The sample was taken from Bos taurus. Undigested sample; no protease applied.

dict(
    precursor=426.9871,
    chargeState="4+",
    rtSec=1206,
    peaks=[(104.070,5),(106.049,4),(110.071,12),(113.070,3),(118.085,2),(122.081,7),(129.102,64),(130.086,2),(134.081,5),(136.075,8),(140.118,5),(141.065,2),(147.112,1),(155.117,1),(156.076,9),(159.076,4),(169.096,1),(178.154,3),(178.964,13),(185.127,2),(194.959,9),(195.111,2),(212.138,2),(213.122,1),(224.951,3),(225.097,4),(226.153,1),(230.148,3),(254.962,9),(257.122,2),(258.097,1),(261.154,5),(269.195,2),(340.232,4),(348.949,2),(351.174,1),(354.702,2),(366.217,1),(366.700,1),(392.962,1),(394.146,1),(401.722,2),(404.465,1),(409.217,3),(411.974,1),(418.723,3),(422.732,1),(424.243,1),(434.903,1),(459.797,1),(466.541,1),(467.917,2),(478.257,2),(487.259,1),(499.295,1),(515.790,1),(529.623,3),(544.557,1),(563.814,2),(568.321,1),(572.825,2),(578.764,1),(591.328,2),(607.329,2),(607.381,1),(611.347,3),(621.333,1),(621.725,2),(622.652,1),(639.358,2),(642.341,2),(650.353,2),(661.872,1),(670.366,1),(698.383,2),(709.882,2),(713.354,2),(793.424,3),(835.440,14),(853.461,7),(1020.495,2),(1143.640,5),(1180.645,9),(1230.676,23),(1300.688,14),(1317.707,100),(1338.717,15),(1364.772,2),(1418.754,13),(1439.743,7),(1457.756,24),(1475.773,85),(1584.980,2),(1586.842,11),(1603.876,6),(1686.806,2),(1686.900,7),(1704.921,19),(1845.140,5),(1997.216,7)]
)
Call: TKGTSSFGKRRNKTH
Confidence: secure
Calculated monoisotopic mass: 1703.9179 Da
Precursor mass error: +0.8 ppm
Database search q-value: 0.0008
Measured neutral mass: 1703.919 Da
Assignments: 156.076 y1 +H, 257.122 y2 +T, 1143.640 y9, 1230.676 y10 +S, 1317.707 y11 +S, 1418.754 y12 +T, 709.882 y12(2+), 1475.773 y13 +G, 1603.876 y14 +K, 401.722 y14(4+), 230.148 b2 +TK, 563.814 y9-NH3(2+), 607.329 y10-NH3(2+), 1300.688 y11-NH3, 650.353 y11-H2O(2+), 1457.756 y13-H2O, 1586.842 y14-NH3, 212.138 b2-H2O, 213.122 b2-NH3, 422.732 precursor-NH3(4+), 1704.921 precursor, 141.065 int(GT-H2O), 159.076 int(GT), 110.071 imm H